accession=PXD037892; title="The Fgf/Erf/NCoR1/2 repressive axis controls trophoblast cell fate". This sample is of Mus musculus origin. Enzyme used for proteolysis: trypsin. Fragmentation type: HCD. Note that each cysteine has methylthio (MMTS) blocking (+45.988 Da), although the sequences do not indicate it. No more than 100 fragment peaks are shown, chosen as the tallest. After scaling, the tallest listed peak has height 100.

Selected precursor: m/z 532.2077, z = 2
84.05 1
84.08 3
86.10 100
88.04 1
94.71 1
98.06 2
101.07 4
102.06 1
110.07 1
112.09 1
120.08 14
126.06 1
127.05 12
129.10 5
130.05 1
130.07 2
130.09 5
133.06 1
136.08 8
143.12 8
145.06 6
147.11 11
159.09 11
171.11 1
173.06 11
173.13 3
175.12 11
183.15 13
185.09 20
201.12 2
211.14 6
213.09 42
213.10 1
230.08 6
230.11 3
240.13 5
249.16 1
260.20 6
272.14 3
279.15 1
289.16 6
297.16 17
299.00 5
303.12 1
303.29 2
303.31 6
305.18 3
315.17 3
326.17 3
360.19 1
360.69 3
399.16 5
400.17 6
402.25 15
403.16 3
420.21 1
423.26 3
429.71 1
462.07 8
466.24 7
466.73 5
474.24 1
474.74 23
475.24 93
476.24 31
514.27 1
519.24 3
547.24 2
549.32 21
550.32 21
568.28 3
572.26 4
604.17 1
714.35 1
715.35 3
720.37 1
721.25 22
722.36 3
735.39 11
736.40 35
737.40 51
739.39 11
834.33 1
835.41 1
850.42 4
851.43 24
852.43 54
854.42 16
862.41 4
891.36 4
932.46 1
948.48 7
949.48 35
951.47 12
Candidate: GDGLCCYLK
How sure: 99%
Monoisotopic mass: 1062.4007 Da
Mass error: +0.2 ppm
Intensity explained: 21%
Measured neutral mass: 1062.401 Da
Residues the ladder does not order: G1-D2
Fragment annotation: 86.10 is imm L/I | 721.25 is y5 | 173.06 is b2 | 147.11 is y1 | 136.08 is imm Y | 145.06 is a2 | 260.20 is y2 | 230.08 is b3 | 129.10 is y1-H2O | 130.09 is y1-NH3 | 891.36 is y7 | 572.26 is y4 | 423.26 is y3 | 84.08 is imm K-NH3 | 834.33 is y6 | 88.04 is imm D
Probable co-eluting peptide: IPDWFLNR, 2+, precursor 530.78. Ions: 175.12 is y1 | 211.14 is b2 | 289.16 is y2 | 326.17 is b3 | 402.25 is y3 | 549.32 is y4 | 735.39 is y5 | 850.42 is y6